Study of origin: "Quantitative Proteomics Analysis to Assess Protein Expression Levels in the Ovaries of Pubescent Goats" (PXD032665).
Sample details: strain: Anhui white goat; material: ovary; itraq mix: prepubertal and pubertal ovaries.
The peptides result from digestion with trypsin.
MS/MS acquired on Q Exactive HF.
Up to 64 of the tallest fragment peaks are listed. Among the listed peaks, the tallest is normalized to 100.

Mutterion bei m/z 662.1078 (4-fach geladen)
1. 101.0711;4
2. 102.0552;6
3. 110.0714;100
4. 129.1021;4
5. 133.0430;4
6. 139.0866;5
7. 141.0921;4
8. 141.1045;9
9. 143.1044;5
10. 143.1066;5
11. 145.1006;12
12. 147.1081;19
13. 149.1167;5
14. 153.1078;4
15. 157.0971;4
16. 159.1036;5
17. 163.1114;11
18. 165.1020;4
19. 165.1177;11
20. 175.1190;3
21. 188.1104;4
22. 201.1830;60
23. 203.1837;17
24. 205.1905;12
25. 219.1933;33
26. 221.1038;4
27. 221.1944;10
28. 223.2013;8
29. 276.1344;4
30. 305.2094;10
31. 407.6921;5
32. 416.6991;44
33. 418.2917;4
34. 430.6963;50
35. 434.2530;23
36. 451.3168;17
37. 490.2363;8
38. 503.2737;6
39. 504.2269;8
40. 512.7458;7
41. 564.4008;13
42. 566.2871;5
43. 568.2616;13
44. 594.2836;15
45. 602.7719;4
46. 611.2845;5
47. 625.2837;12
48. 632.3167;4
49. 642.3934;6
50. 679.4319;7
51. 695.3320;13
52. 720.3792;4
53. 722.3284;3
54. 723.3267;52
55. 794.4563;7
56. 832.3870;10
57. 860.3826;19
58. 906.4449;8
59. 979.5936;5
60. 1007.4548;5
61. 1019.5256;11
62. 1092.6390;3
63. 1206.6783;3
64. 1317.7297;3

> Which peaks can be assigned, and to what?
451.3168 [y1 +K[+304.2054]]; 564.4008 [y2 +L]; 679.4319 [y3 +D]; 794.4563 [y4 +D]; 642.3934 [y6(2+) +GK[+304.2054]]; 434.2530 [b1 +[+304.2054]-E]; 594.2836 [b2 +C[+57.0215]]; 723.3267 [b3 +E]; 860.3826 [b4 +H]; 430.6963 [b4(2+)]; 1007.4548 [b5 +F]; 504.2269 [b5(2+)]; 568.2616 [b6(2+) +Q]; 625.2837 [b7(2+) +N]; 566.2871 [a2]; 695.3320 [a3]; 832.3870 [a4]; 276.1344 [internal-FQ]; 720.3792 [internal-GK[+304.2054]DD]; 101.0711 [imm. Q]; 102.0552 [imm. E]; 110.0714 [imm. H]; 133.0430 [imm. C(cam)]; 305.2094 [tag ion]

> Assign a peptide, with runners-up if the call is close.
{"[+304.2054]-EC[+57.0215]EHFQNLGK[+304.2054]DDLK[+304.2054]": 0.99}

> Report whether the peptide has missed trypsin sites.
1 in total, after K10.

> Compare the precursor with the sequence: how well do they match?
Using the theoretical m/z of 662.1085, one obtains an error of -1.0 ppm.

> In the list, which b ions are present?
b1, b2, b3, b4, b5, b6 and b7.

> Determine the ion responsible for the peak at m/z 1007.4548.
m/z 1007.4548 is identified as b5, representing the first 5 residues (ECEHF), charge 1+.